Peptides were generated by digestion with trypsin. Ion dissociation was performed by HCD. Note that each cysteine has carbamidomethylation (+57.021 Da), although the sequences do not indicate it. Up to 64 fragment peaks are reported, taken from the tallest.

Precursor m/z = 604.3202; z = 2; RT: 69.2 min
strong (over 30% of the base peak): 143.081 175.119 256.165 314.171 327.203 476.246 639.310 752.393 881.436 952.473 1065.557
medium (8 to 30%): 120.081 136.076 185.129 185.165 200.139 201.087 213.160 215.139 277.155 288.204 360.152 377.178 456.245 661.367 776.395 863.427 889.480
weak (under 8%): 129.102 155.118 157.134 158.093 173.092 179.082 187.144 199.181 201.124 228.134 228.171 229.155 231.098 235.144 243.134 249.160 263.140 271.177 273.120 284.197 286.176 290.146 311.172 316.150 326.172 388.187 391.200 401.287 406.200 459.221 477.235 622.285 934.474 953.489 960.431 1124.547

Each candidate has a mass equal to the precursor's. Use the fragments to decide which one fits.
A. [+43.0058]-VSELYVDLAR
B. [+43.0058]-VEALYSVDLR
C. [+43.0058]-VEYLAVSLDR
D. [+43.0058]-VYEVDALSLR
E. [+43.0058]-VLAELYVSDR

(E)

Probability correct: 0.99
Annotation:
immonium Y 136.076
b1 143.081
internal-LA-28 157.134
y1-17 158.093
internal-AE-28 173.092
y1 175.119
internal-LA 185.129
internal-AE 201.087
internal-EL-28 215.139
a2 228.171
internal-YV-28 235.144
internal-EL 243.134
internal-LY-28 249.160
b2 256.165
internal-YV 263.140
y2-17 273.120
internal-LY 277.155
y2 290.146
internal-LAE 314.171
b3 327.203
y3-17 360.152
y3 377.178
internal-ELY-18 388.187
internal-ELY 406.200
b4 456.245
y4-17 459.221
y4 476.246
internal-AELY 477.235
y5-17 622.285
y5 639.310
y6 752.393
y7-18 863.427
y7 881.436
y8 952.473
y9 1065.557